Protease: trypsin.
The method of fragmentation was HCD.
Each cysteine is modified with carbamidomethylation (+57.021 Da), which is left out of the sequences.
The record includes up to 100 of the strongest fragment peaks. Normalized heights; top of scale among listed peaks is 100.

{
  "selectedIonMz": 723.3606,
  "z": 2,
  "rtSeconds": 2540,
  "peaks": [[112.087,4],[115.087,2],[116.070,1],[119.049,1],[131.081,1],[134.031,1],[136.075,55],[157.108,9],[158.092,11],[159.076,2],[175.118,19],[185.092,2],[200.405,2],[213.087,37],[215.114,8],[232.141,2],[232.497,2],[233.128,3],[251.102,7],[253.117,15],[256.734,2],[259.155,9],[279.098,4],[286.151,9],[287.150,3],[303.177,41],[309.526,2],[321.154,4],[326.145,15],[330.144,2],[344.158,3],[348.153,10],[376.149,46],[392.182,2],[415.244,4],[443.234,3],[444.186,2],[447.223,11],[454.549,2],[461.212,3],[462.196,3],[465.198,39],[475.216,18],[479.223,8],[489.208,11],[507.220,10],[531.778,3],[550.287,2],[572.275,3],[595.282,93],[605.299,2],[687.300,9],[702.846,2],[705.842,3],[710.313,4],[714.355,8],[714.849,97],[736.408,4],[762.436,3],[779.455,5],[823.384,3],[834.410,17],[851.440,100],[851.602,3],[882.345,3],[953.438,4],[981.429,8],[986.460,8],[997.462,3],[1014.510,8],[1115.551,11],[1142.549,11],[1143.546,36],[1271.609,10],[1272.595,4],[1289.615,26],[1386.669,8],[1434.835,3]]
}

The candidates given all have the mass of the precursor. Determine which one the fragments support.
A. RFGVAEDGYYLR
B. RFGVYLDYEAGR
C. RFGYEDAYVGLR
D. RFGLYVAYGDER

Which one? B, RFGVYLDYEAGR. Number of matched b and y ions: 5 for A, 15 for B, 4 for C and 6 for D.

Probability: 99%
What each peak is:
- 175.118: y1
- 232.141: y2
- 303.177: y3
- 595.282: y5
- 710.313: y6
- 823.384: y7
- 986.460: y8
- 1142.549: y10
- 1289.615: y11
- 736.408: b6
- 851.440: b7
- 1014.510: b8
- 1143.546: b9
- 572.275: b9^2
- 1271.609: b11
- 157.108: y1-H2O
- 158.092: y1-NH3
- 215.114: y2-NH3
- 286.151: y3-NH3
- 1272.595: y11-NH3
- 287.150: b2-NH3
- 443.234: b4-NH3
- 834.410: b7-NH3
- 997.462: b8-NH3
- 1115.551: a9
- 714.355: parent-H2O^2
- 714.849: parent-NH3^2
- 251.102: int. DY-CO
- 279.098: int. DY
- 392.182: int. YLD
- 112.087: R-NH3 immonium
- 136.075: Y immonium